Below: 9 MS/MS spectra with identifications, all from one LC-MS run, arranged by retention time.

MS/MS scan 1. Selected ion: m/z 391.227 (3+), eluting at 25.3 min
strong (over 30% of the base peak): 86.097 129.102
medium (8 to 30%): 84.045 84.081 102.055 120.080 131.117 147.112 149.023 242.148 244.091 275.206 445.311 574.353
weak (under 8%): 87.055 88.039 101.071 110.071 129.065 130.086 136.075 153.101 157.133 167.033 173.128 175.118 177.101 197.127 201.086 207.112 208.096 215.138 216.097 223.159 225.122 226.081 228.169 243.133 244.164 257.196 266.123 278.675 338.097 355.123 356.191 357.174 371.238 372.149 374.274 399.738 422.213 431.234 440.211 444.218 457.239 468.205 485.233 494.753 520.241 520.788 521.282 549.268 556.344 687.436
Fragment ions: 86.097 (immonium L/I) | 129.102 (y1-H2O) | 84.081 (immonium K-NH3) | 102.055 (immonium E) | 84.045 (immonium E-H2O) | 574.353 (y5) | 147.112 (y1) | 445.311 (y4) | 242.148 (b2) | 485.233 (int(QDLQ)) | 130.086 (y1-NH3) | 521.282 (y9-NH3²⁺) | 88.039 (immonium D) | 101.071 (immonium Q) | 520.788 (y9-H2O²⁺) | 225.122 (b2-NH3) | 556.344 (y5-H2O) | 278.675 (y5-H2O²⁺) | 223.159 (y4²⁺) | 357.174 (b3) | 399.738 (y7-NH3²⁺)
Ranking:
  IQDLQEKLGK	85%
  IQDQLEKLGK	15%
These differ by one swap of neighbours.

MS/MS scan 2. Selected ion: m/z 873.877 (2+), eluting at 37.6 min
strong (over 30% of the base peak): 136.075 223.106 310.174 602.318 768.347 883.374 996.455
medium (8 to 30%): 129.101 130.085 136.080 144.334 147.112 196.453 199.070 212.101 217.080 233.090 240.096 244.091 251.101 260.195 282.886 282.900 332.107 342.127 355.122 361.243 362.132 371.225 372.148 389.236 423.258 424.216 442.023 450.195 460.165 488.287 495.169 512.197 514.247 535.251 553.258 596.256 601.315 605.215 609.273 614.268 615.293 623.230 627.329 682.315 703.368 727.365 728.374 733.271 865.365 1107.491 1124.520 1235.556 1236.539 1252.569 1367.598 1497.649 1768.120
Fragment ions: 136.075 (immonium Y) | 996.455 (y8) | 883.374 (y7) | 768.347 (y6) | 310.174 (y2) | 223.106 (a2) | 1124.520 (y9) | 233.090 (b2-H2O) | 147.112 (y1) | 424.216 (y3) | 1367.598 (y11) | 251.101 (b2) | 244.091 (int(DQ)) | 1107.491 (y9-NH3) | 553.258 (y4) | 495.169 (b4) | 129.101 (y1-H2O) | 372.148 (int(DQQ)) | 362.132 (b3-H2O) | 217.080 (int(SE)) | 1235.556 (y10-NH3) | 332.107 (int(SED)) | 1252.569 (y10) | 460.165 (int(SEDQ)) | 130.085 (y1-NH3) | 535.251 (y4-H2O) | 199.070 (int(SE-H2O)) | 623.230 (b5) | 733.271 (b6-H2O) | 605.215 (b5-H2O)
Ranking:
  YSEDQQLDSQENYK	99%

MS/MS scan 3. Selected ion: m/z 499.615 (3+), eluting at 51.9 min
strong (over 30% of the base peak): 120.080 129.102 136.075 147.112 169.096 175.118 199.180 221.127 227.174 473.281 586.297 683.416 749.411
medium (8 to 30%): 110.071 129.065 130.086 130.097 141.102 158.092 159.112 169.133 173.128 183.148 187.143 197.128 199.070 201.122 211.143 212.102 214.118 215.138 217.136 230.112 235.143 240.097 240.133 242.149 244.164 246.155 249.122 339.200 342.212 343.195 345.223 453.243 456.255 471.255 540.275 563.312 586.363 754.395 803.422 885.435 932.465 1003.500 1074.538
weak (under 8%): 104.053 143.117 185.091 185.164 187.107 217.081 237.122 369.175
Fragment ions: 129.102 (y1-H2O) | 199.180 (a2) | 227.174 (b2) | 586.297 (y11²⁺) | 147.112 (y1) | 130.086 (y1-NH3) | 1003.500 (y9) | 1074.538 (y10) | 240.133 (int(PAA)) | 803.422 (y7) | 339.200 (int(VPAA)) | 932.465 (y8) | 369.175 (int(PAAE))
Ranking:
  LLVPAAEGEDNLKK	99%
Likely interfering peptide: QTLQSEQPLQVAR (3+), giving 175.118 (y1) | 230.112 (b2) | 246.155 (y2) | 343.195 (b3) | 345.223 (y3) | 471.255 (b4) | 473.281 (y4) | 586.363 (y5) | 683.416 (y6)

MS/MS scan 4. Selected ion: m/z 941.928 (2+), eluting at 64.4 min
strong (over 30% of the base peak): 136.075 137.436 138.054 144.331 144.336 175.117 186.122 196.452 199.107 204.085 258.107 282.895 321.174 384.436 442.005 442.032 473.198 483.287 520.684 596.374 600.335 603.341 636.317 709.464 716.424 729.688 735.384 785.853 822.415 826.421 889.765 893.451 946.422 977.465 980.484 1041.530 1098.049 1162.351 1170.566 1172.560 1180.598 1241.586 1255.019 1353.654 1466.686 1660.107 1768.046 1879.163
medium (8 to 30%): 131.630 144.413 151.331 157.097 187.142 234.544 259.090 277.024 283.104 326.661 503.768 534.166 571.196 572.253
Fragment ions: 980.484 (y10) | 636.317 (y6) | 321.174 (y3) | 822.415 (y8) | 1180.598 (y12) | 1466.686 (y15) | 893.451 (y9) | 735.384 (y7) | 571.196 (b6-NH3)
Ranking:
  ASEENGDSLSASVSDISSK	90%

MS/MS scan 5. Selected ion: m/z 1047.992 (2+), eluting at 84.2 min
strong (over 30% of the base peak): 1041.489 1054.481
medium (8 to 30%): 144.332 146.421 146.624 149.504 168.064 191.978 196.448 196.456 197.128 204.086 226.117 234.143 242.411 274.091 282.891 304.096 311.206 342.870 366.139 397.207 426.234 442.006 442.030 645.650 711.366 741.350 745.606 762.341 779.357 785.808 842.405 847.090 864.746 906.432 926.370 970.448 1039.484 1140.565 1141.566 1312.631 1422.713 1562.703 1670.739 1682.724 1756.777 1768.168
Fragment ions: 1054.481 (y10) | 1041.489 (b13) | 226.117 (b3) | 842.405 (y8) | 711.366 (y7) | 234.143 (y2) | 397.207 (y3) | 741.350 (b9) | 1756.777 (y19) | 1039.484 (parent-NH3²⁺) | 304.096 (int(DMG)) | 426.234 (b5)
Ranking:
  APGLSGSGNSGGVPDMGGSIYSK	90%

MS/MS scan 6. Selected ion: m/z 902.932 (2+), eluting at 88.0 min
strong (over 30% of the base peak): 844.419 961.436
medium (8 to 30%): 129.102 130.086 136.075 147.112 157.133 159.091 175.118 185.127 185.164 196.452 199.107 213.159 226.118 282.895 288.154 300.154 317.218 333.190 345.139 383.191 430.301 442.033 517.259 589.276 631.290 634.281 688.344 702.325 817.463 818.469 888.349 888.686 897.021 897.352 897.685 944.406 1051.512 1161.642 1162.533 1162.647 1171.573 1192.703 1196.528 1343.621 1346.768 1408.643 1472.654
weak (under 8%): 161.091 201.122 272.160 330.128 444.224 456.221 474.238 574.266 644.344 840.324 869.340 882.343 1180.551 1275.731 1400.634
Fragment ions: 961.436 (b9) | 844.419 (y7) | 159.091 (immonium W) | 333.190 (y2) | 147.112 (y1) | 129.102 (y1-H2O) | 1472.654 (b14) | 1343.621 (b13) | 634.281 (y5) | 130.086 (y1-NH3) | 688.344 (b6) | 1171.573 (b11) | 944.406 (b9-NH3) | 383.191 (int(DPLG)) | 589.276 (b5) | 444.224 (y3-H2O)
Ranking:
  RMATEVSADPLGDEWK	99%

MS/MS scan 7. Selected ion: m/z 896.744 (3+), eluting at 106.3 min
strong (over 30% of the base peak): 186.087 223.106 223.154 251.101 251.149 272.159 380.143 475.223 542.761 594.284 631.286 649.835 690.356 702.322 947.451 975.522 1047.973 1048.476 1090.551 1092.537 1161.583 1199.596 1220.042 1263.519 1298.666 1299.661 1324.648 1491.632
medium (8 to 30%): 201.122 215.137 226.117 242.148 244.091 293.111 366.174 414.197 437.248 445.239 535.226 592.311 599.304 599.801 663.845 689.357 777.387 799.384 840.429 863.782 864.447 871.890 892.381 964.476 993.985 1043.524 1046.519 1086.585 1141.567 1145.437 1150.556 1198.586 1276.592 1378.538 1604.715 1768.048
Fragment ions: 223.154 (a2) | 251.149 (b2) | 1048.476 (y19²⁺ M+1) | 1491.632 (y13) | 947.451 (b9) | 1263.519 (y11) | 594.284 (b5) | 542.761 (b10²⁺) | 1047.973 (y19²⁺) | 1378.538 (y12) | 1604.715 (y14) | 892.381 (y7) | 599.801 (b11²⁺ M+1) | 366.174 (b3) | 599.304 (b11²⁺) | 535.226 (y4)
Ranking:
  HIDIDPANAHILDGNAEDLEAEC(+57.02)R	90%

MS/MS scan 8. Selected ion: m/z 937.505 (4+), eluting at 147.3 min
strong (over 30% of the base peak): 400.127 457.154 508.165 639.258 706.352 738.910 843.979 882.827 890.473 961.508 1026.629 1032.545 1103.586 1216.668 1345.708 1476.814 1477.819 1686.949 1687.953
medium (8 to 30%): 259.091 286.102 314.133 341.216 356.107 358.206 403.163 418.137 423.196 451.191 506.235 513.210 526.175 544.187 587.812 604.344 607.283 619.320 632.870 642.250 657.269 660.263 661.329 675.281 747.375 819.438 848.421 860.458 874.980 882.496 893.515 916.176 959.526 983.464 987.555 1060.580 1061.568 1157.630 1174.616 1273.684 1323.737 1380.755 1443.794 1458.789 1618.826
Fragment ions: 738.910 (y13²⁺) | 1026.629 (y9) | 1687.953 (y15 M+1) | 1477.819 (y13 M+1) | 1476.814 (y13) | 1686.949 (y15) | 843.979 (y15²⁺) | 882.827 (y24³⁺ M+1) | 457.154 (b4-H2O) | 916.176 (y25³⁺) | 657.269 (b6-H2O) | 506.235 (int(PDGHV)) | 893.515 (y16²⁺) | 358.206 (y3) | 619.320 (int(PDGHVL)) | 356.107 (b3-H2O) | 544.187 (b5-H2O) | 632.870 (y11²⁺) | 341.216 (int(LLN)) | 604.344 (y5) | 451.191 (int(PDTH)) | 259.091 (b2) | 675.281 (b6) | 882.496 (y24³⁺) | 661.329 (int(PIPDTH)) | 314.133 (int(TPD)) | 983.464 (b9-H2O)
Ranking:
  EEDTSLLNVTPDGHVLQIVPIPDTHPLLVFVNPK	90%

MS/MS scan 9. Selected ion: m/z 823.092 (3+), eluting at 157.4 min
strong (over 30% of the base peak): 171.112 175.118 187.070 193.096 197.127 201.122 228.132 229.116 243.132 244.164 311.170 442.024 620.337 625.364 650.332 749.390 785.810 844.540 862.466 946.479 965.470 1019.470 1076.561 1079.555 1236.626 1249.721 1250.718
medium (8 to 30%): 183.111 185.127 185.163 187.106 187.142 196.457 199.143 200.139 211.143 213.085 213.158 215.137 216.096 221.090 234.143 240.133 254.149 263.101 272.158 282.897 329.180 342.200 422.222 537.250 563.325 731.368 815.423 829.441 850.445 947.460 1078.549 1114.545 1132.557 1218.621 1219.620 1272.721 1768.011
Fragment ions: 749.390 (y7) | 965.470 (y9) | 193.096 (a2) | 1236.626 (y12) | 1019.470 (b12) | 650.332 (y6) | 228.132 (int(GGL)) | 1114.545 (b13-H2O) | 850.445 (y8) | 234.143 (y2) | 221.090 (b2) | 1219.620 (y12-H2O M+1) | 1218.621 (y12-H2O) | 1132.557 (b13) | 947.460 (y9-H2O) | 329.180 (int(GGLT)) | 272.158 (int(GLT)) | 1078.549 (y10) | 254.149 (int(GLT-H2O)) | 422.222 (y4) | 537.250 (y5)
Ranking:
  GYGEGGGGLTGLLVGTLDTVLDSTSK	90%

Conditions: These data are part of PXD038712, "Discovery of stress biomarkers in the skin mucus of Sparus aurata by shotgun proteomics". The sample comes from Sparus aurata. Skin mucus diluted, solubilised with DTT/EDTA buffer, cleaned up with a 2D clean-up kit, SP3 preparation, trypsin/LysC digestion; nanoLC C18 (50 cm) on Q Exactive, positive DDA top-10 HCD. Recorded for this sample: material: skin mucus; treatment: hypoxia. Digest: trypsin. MS/MS acquired on Q Exactive.